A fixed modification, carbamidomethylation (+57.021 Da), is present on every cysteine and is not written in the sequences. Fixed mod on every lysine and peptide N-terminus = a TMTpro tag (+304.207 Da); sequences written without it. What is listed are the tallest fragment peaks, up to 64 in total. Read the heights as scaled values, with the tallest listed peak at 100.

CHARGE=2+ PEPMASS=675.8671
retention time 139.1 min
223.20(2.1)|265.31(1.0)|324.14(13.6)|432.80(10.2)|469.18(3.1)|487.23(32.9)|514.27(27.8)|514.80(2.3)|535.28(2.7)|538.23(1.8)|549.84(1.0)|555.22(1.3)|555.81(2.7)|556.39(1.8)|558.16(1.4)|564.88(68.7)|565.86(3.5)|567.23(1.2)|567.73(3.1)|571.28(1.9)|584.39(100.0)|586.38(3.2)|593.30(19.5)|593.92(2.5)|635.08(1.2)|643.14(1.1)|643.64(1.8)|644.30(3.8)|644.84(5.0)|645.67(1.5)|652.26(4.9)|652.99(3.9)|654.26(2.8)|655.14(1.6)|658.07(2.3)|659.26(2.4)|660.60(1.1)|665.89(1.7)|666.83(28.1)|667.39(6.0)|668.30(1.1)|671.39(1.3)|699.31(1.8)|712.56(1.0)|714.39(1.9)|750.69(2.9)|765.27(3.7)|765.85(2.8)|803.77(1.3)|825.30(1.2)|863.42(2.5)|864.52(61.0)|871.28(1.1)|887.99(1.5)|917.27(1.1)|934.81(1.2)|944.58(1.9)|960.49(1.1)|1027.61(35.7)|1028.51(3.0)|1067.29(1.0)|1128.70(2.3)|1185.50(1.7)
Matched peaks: 223.20 y(2) +GF; 324.14 y(3) +T; 487.23 y(4) +Y; 586.38 y(5) +V; 652.26 b(3) +FAE; 765.27 b(4) +L; 864.52 b(5) +V; 1027.61 b(6) +Y; 1128.70 b(7) +T; 469.18 y(4)-H2O; 666.83 p-H2O++; 1028.51 b(6) M+1
Match: FAELVYTGF (very high)
Elemental formula: C60[13C]7H96N10[15N]2O17; Precursor mass error: +0.3 ppm; Matched intensity: 38%; Cleavages seen: 5 of 8; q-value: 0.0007; Source protein: Argininosuccinate synthase (Ass1, P16460); Location: 317-325; Organism: Mus musculus; Precursor neutral mass: 1349.720 Da; Termini: one end was not made by the enzyme; Order not fixed by the main ion series: F1-E3, G8-F9

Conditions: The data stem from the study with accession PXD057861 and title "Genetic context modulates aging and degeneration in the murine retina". The analysed material came from Mus musculus. Recorded for this sample: material: retina; mixed conditions: nine mouse strains at 4, 12 and 18 months, both sexes, plus pooled carrier channel. Proteins were proteolysed with trypsin. How were the spectra acquired? On Orbitrap Eclipse, using CID. Fragment masses are of low resolution, good to about 0.5 m/z.